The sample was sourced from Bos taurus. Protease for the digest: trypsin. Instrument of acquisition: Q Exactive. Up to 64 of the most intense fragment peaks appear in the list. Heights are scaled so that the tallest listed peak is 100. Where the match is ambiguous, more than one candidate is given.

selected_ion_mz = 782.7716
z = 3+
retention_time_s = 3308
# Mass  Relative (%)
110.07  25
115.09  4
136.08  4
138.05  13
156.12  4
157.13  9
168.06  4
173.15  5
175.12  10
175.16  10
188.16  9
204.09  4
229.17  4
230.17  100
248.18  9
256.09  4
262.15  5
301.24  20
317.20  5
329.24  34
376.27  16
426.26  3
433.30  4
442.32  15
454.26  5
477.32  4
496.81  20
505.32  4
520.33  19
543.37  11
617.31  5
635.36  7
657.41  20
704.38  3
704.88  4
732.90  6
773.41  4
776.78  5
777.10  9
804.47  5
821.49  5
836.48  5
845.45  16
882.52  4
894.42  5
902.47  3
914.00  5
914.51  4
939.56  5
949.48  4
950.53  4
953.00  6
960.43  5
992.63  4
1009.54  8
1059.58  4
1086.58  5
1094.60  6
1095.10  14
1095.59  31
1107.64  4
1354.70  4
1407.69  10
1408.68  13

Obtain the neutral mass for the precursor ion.
2345.293 Da = 3 × (m/z − 1.00728).

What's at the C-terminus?
Lysine, i.e. K.

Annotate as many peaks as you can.
376.27 [y1] | 433.30 [y2] | 520.33 [y3] | 635.36 [y4] | 496.81 [y5++] | 1107.64 [y6] | 704.38 [y8++] | 732.90 [y9++] | 845.45 [y11++] | 902.47 [y12++] | 953.00 [y13++] | 1009.54 [y14++] | 329.24 [b1] | 442.32 [b2] | 543.37 [b3] | 657.41 [b4] | 882.52 [b6] | 1354.70 [b10] | 914.00 [b12++] | 1059.58 [b8-NH3] | 301.24 [a1] | 777.10 [precursor-NH3+++] | 110.07 [imm(H)] | 136.08 [imm(Y)] | 230.17 [cleaved tag] | 704.88 [y8++ M+1]

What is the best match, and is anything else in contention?
(tmt)-VITNPQGHYDK(tmt)DSGK(tmt)
Estimated probability: 99%

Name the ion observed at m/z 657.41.
Peak at m/z 657.41, assigned b4: the first 4 residues (VITN), charge 1+.

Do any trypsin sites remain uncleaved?
No cut occurred after K11, so the count is 1.